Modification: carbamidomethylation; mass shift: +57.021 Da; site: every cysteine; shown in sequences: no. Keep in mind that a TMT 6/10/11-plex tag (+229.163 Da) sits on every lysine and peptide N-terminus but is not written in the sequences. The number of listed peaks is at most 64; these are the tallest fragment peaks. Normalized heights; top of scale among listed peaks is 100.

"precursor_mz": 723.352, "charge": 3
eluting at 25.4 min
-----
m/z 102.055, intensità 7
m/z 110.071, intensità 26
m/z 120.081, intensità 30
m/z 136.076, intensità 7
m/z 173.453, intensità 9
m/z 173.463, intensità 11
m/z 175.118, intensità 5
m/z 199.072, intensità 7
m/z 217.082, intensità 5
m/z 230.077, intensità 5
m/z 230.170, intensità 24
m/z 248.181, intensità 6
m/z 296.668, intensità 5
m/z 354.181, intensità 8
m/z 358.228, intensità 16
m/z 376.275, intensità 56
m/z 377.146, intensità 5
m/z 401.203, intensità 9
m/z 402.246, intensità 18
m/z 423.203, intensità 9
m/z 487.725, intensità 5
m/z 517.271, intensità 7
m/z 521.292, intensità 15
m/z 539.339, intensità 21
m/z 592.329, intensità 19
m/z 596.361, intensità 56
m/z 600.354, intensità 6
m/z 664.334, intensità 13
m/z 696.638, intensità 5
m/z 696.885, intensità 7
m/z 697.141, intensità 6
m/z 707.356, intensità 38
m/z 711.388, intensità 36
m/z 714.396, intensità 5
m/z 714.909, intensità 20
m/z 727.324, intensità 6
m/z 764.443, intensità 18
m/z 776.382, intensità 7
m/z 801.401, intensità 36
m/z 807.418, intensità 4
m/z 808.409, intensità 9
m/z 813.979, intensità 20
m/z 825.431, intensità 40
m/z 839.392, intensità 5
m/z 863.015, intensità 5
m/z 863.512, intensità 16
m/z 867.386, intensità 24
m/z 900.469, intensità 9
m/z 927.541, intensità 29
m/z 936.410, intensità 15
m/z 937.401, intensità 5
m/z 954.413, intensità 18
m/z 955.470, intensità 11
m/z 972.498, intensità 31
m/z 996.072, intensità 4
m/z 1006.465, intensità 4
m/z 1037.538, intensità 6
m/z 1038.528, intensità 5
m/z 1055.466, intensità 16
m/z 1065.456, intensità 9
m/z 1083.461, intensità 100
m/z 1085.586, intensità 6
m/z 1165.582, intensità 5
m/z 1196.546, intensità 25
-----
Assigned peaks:
376.275  y(1)
539.339  y(2)
596.361  y(3)
711.388  y(4)
825.431  y(5)
972.498  y(6)
1085.586  y(7)
358.228  b(1)
521.292  b(2)
592.329  b(3)
707.356  b(4)
867.386  b(5)
954.413  b(6)
1083.461  b(7)
1196.546  b(8)
807.418  y(5)-H2O
808.409  y(5)-NH3
955.470  y(6)-NH3
936.410  b(6)-H2O
1065.456  b(7)-H2O
839.392  a(5)
1055.466  a(7)
199.072  internal-SE-H2O
217.082  internal-SE
230.077  internal-ND
377.146  internal-FND
102.055  Imm-E
120.081  Imm-F
136.076  Imm-Y
230.170  whole tag
Candidate: QYADCSEIFNDGYK
Conf.: 99%
PTMs: only the fixed ones | Molecular formula: C90[13C]8H144N20[15N]2O31S | Explained intensity: 65% | Backbone bonds with an ion: 13 of 13 | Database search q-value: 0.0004 | From protein: Fibrinogen-like protein 1 (FGL1, Q08830) | Organism: Homo sapiens | Neutral mass: 2167.034 Da | Stretches of unproven order: none

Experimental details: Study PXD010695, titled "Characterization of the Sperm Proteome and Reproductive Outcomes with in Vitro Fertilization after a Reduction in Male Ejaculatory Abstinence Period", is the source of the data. Taxonomy: Homo sapiens. Experimental condition: material: sperm from semen; clinical group: normal. Peptides were generated by digestion with trypsin. Fragment spectra were generated by HCD and measured on Orbitrap Fusion.